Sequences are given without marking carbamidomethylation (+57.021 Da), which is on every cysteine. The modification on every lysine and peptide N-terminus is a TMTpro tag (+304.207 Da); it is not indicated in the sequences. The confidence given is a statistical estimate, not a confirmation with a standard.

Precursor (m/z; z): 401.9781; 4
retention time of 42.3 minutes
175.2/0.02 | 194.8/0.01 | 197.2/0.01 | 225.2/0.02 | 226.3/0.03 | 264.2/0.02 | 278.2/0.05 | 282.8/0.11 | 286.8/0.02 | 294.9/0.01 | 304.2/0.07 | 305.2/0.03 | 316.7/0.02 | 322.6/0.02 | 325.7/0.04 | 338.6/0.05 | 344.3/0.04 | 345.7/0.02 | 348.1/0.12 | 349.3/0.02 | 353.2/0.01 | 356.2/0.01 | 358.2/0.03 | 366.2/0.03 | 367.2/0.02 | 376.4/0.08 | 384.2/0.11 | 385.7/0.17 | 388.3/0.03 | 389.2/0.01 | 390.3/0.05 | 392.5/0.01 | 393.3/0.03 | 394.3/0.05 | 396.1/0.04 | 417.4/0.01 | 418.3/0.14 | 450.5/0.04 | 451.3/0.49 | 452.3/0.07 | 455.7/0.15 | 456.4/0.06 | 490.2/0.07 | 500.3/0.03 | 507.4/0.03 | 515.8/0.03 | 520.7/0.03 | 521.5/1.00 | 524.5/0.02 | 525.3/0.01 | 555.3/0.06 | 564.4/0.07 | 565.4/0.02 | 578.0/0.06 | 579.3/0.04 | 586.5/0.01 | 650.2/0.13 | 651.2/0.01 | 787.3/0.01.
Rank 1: HAHEMMLK
Match confidence: very likely
Monoisotopic mass: 1603.8824 Da
Precursor error: +0.6 ppm
From protein: Syntaxin-binding protein 5 (Stxbp5, Q9WU70)
Organism: Rattus norvegicus
Precursor neutral mass: 1603.883 Da
Peak labels:
| m/z | ion |
|---|---|
| 451.3 | y1+ |
| 564.4 | y2+ |
| 282.8 | y2++ |
| 650.2 | b3+ |
| 390.3 | b4++ |
| 455.7 | b5++ |
| 521.5 | b6++ |
| 578.0 | b7++ |
| 385.7 | b7+++ |
| 348.1 | b6+++ or y3++ |
| 452.3 | y1+ isotope |
| 565.4 | y2+ isotope |
| 651.2 | b3+ isotope |

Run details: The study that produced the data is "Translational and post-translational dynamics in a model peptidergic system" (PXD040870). Sample source (organism): Rattus norvegicus. Proteome and phosphoproteome of rat supraoptic nucleus (neuronal cell bodies) and neurointermediate lobe (axonal terminals) were compared between control rats and rats water-deprived for 48 hours. Samples were TMTpro 16-plex labelled, pooled and fractionated by high pH reversed-phase chromatography before LC-MS/MS. Recorded for this sample: strain: Sprague Dawley; material: supraoptic nucleus (neuronal cell bodies); group: treatments mixed within TMT plex: control and 48 h water deprivation; fraction: 12. Proteolysis was carried out with trypsin. Data were collected with CID fragmentation on Orbitrap Fusion Lumos. Low-resolution MS/MS; allow 0.5 m/z on fragment masses.